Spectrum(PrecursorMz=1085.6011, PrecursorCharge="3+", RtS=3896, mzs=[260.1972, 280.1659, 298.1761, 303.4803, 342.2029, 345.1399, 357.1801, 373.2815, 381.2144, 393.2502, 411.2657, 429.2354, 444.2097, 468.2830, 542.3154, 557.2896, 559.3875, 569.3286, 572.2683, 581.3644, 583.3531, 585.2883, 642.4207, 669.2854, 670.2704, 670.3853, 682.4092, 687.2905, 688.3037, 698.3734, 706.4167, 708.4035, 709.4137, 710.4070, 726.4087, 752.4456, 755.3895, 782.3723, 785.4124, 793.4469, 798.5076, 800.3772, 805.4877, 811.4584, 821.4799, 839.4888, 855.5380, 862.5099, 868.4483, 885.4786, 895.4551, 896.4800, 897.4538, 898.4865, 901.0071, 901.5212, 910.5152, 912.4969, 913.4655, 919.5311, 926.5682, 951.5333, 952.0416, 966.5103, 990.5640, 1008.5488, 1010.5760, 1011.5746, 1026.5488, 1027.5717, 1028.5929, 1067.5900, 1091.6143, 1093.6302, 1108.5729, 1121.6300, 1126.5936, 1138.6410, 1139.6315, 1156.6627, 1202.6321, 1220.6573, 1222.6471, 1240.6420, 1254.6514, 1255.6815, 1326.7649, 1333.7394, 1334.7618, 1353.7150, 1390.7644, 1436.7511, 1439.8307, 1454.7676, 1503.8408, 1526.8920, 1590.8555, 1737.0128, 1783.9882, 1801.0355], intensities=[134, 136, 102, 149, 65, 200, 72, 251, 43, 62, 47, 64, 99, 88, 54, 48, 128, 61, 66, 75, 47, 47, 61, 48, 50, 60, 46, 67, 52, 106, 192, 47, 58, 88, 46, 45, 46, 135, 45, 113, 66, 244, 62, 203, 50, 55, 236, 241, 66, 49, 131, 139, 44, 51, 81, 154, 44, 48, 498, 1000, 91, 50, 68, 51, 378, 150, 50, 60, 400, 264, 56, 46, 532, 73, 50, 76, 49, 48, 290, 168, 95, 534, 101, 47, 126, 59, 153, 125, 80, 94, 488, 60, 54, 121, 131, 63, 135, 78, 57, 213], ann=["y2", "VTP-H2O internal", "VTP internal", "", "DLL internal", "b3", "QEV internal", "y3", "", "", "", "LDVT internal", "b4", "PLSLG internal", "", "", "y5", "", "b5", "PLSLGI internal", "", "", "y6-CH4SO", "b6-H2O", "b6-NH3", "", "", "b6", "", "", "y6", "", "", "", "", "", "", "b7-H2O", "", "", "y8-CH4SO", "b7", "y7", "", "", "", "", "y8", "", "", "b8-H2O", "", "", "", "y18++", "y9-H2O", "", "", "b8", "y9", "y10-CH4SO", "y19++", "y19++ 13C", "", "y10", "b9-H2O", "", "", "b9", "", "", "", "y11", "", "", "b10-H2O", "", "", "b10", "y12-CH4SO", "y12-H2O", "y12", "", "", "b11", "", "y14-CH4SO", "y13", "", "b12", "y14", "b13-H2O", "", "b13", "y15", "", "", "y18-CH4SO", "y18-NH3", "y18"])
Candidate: SQEVQDLLLLDVTPLSLGIETAGGVM(ox)SVLIK - 0.99
Molecular formula: C144H248N34O48S | Share of listed intensity explained: 72% | Bonds covered: 24 of 30 | Source protein: Heat shock 70 kDa protein cognate 4 (Hsc70-4, P11147) | Organism: Drosophila melanogaster

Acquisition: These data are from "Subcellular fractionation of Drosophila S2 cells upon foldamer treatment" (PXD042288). Species: Drosophila melanogaster. Sample conditions: material: cultured cells; medium: Schneider's Drosophila medium; time: 48 h. Digest: trypsin. Spectra were acquired by HCD fragmentation; the instrument was Q Exactive HF.